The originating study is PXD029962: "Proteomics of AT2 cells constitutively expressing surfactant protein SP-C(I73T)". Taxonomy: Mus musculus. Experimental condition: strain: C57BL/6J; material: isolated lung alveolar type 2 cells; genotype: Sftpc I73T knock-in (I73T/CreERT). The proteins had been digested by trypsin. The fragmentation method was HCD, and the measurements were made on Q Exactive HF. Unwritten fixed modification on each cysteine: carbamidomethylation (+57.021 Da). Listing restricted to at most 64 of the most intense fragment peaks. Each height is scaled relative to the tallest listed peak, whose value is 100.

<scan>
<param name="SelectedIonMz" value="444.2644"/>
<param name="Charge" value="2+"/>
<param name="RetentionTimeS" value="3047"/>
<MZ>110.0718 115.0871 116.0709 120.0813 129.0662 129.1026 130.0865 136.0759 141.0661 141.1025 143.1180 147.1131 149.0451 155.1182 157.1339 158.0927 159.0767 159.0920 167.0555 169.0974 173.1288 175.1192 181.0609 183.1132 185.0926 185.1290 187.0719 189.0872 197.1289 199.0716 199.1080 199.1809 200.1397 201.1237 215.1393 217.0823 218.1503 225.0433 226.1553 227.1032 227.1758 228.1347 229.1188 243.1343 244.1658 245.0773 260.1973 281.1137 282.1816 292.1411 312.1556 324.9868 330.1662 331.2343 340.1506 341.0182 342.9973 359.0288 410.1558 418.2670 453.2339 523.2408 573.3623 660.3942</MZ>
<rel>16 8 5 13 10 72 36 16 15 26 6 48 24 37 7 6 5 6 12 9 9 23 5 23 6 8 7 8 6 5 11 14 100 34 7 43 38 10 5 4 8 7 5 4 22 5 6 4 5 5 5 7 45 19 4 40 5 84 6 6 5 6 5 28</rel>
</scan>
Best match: NISEIIAK
Estimated confidence: likely
Precursor neutral mass: 886.514 Da
Annotation:
129.1026 y1-H2O+
130.0865 y1-NH3+
147.1131 y1+
200.1397 a2+
201.1237 y2-NH3+
218.1503 y2+
228.1347 b2+
312.1556 internal ISE-H2O
330.1662 internal ISE
331.2343 y3+
573.3623 y5+
660.3942 y6+